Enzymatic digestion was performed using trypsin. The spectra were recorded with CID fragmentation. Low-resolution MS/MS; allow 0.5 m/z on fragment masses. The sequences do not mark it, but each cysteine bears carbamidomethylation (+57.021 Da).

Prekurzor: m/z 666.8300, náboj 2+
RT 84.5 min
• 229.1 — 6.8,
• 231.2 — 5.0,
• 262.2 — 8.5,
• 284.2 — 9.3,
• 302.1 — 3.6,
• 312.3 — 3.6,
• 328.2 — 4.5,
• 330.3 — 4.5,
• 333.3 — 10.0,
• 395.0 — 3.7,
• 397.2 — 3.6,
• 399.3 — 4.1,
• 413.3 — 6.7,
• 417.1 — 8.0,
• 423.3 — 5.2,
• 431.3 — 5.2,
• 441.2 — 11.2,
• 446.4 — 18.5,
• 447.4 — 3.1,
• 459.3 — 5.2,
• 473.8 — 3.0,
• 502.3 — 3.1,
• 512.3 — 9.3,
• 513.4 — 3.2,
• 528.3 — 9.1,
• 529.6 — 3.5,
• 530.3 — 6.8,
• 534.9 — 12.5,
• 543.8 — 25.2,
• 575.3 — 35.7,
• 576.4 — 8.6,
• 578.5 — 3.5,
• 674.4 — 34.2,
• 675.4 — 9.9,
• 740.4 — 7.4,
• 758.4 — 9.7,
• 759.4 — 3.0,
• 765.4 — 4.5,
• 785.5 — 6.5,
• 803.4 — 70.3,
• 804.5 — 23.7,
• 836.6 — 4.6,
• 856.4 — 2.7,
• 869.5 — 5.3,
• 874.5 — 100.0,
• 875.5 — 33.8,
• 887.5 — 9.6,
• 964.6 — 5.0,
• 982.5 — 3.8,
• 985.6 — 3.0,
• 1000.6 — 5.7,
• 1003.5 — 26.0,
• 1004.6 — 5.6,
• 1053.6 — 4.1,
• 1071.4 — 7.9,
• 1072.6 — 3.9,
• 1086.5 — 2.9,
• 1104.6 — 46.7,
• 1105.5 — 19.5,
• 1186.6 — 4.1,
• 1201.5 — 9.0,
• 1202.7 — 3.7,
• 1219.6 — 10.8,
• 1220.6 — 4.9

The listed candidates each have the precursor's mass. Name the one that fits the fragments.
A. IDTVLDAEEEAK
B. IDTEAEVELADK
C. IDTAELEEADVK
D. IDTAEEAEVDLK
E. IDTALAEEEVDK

Choice B, IDTEAEVELADK.

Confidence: confident
Labelled peaks: 229.1 (b2+), 262.2 (y2+), 312.3 (b3-H2O+), 330.3 (b3+), 333.3 (y3+), 431.3 (a4+), 441.2 (b4-H2O+), 446.4 (y4+), 447.4 (y4+ isotope), 459.3 (b4+), 512.3 (b5-H2O+), 513.4 (b5-H2O+ isotope), 530.3 (b5+), 543.8 (y10-H2O++), 575.3 (y5+), 576.4 (y5+ isotope), 674.4 (y6+), 675.4 (y6+ isotope), 740.4 (b7-H2O+), 758.4 (b7+), 759.4 (b7+ isotope), 785.5 (y7-H2O+), 803.4 (y7+), 804.5 (y7+ isotope), 856.4 (y8-H2O+), 869.5 (b8-H2O+), 874.5 (y8+), 875.5 (y8+ isotope), 887.5 (b8+), 982.5 (b9-H2O+), 985.6 (y9-H2O+), 1000.6 (b9+), 1003.5 (y9+), 1004.6 (y9+ isotope), 1053.6 (b10-H2O+), 1071.4 (b10+), 1072.6 (b10+ isotope), 1086.5 (y10-H2O+), 1104.6 (y10+), 1105.5 (y10+ isotope), 1186.6 (b11+), 1201.5 (y11-H2O+), 1202.7 (y11-H2O+ isotope), 1219.6 (y11+), 1220.6 (y11+ isotope)